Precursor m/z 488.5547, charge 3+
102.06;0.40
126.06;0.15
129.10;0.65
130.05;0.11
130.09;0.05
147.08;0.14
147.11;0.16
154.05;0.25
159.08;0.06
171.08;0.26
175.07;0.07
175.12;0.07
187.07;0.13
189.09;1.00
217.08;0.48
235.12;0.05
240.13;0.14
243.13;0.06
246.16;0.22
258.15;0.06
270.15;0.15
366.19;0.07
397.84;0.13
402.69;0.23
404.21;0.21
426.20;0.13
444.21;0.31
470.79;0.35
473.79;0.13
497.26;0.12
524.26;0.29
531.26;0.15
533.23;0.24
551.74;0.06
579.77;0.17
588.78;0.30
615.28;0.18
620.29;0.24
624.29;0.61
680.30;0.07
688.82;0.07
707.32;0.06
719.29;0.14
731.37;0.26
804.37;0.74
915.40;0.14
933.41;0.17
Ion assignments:
y1 +K	147.11
y4 +AGE	404.21
y6 +SE	620.29
y7 +S	707.32
y8 +P	804.37
y8^2	402.69
y9 +E	933.41
y10^2 +K	531.26
y12^2 +GE	624.29
y13^2 +E	688.82
b2 +SE	217.08
y1-H2O	129.10
y1-NH3	130.09
y2-H2O	258.15
y9-H2O	915.40
y12-H2O^2	615.28
y13-NH3^2	680.30
a2	189.09
internal-SS-CO	147.08
internal-EG-CO	159.08
internal-SS	175.07
internal-EG	187.07
internal-EGEK	444.21
immonium E	102.06
Top hit: SEGEKEPSSEAGEK
Chance of being right: 99%
PTMs: none | Molecular formula: C58H94N16O28 | Calculated monoisotopic mass: 1462.6423 Da | Error: -0.1 ppm | Share of listed intensity explained: 62% | Bond coverage: 9 of 13 | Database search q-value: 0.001 | Observed mass: 1462.642 Da

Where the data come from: The sample was sourced from Toxoplasma gondii RH. Proteins were subjected to digestion with trypsin. The instrument was Q Exactive.